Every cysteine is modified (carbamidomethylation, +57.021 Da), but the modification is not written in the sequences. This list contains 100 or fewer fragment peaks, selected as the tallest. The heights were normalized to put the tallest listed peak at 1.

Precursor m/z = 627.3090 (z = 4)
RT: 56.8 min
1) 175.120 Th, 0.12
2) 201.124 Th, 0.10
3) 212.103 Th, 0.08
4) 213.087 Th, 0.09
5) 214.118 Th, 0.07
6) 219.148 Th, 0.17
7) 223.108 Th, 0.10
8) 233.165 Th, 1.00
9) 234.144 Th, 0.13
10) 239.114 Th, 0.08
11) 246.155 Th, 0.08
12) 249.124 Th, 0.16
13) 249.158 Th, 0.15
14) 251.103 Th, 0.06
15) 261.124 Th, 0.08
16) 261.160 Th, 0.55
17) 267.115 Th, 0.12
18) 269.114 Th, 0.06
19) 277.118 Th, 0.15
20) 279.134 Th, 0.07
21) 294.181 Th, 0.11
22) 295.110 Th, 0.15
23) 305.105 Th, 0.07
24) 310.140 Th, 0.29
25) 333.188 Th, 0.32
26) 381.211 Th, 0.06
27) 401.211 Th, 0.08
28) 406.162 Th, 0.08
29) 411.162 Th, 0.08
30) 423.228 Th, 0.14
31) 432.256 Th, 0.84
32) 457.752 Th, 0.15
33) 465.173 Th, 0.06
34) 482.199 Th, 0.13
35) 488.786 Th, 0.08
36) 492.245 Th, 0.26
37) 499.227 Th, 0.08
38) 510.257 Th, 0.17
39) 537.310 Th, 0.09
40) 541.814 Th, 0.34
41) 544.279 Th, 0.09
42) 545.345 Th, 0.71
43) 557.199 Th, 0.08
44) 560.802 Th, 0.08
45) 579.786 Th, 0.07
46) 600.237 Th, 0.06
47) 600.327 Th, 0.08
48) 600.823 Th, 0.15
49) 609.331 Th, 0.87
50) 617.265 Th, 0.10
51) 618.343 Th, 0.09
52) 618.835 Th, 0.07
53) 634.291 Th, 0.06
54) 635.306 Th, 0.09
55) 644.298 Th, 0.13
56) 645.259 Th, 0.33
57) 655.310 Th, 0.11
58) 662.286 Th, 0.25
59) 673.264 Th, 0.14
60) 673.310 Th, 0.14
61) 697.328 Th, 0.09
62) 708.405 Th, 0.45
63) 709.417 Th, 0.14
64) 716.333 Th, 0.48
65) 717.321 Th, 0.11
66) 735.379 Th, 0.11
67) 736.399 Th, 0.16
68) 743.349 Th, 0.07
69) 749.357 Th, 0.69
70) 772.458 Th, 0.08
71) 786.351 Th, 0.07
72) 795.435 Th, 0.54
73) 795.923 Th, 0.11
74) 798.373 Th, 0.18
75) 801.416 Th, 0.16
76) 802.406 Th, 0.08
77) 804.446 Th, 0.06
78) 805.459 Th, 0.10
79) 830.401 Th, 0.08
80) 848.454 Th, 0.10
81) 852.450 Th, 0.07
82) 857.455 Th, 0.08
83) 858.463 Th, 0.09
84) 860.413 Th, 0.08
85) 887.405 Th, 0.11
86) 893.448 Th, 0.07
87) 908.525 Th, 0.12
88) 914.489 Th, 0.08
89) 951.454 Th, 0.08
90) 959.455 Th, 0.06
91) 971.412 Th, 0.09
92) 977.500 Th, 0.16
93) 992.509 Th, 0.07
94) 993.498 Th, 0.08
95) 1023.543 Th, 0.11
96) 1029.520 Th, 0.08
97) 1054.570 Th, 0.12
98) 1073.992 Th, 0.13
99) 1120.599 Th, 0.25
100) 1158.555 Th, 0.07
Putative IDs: {"LFVGGMKEDLEEEDLKEYFSK": "99%"}
Elemental formula: C113H172N24O38S | Backbone bonds with an ion: 15 of 20 | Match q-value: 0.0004 | Taxon: Psylliodes chrysocephalus | Observed mass: 2505.207 Da
Fragment annotation: 214.118 (internal VGG); 233.165 (a2); 234.144 (y2); 261.160 (b2); 381.211 (y3); 401.211 (y6^2+); 457.752 (y7^2+); 544.279 (y4); 579.786 (y9^2+); 635.306 (y10-H2O^2+); 644.298 (y10^2+); 655.310 (y5-H2O); 673.310 (y5); 697.328 (y17^3+); 716.333 (y18^3+); 749.357 (y19^3+); 798.373 (y20^3+); 801.416 (y6); 887.405 (y14^2+); 914.489 (y7); 951.454 (y15^2+); 959.455 (b9-H2O); 1029.520 (y8); 1073.992 (y18^2+); 1158.555 (y9)

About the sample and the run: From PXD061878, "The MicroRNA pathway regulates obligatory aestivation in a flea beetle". Sample from Psylliodes chrysocephalus. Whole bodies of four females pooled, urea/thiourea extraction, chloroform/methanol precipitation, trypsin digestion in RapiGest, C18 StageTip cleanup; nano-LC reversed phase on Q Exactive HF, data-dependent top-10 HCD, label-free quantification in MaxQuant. The sample: material: whole body, adult females (pool of 4). The protease used was trypsin. Acquired with HCD fragmentation.